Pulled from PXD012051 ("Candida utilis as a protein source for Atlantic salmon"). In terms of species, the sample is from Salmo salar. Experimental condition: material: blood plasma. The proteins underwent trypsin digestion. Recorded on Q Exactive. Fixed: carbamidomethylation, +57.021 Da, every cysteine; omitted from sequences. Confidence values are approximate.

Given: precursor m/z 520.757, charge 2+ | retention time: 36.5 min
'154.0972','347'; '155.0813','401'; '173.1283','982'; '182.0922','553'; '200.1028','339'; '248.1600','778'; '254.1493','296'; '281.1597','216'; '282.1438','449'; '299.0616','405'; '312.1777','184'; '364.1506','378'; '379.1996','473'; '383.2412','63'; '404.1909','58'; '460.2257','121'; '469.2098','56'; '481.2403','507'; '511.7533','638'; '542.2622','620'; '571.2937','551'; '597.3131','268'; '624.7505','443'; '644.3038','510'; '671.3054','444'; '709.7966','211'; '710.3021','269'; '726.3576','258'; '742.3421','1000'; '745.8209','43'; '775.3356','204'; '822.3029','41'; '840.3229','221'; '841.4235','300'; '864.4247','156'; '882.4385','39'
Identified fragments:
* 248.1600 = y2
* 379.1996 = y3
* 542.2622 = y4
* 671.3054 = y5
* 742.3421 = y6
* 200.1028 = b2
* 182.0922 = b2-18
* 281.1597 = b3-18
* 282.1438 = b3-17
* 481.2403 = b5-18
* 644.3038 = b6-18
* 775.3356 = b7-18
* 511.7533 = parent-18^2
* 364.1506 = internal AEY
Best match: QAVAEYMTK
Confidence: 99%
Matched intensity: 55%
Bonds covered: 6 of 8
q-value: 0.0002
Observed mass: 1039.499 Da
Termini: one end was not made by the enzyme
Order not shown by the fragments: Q1-A2, T8-K9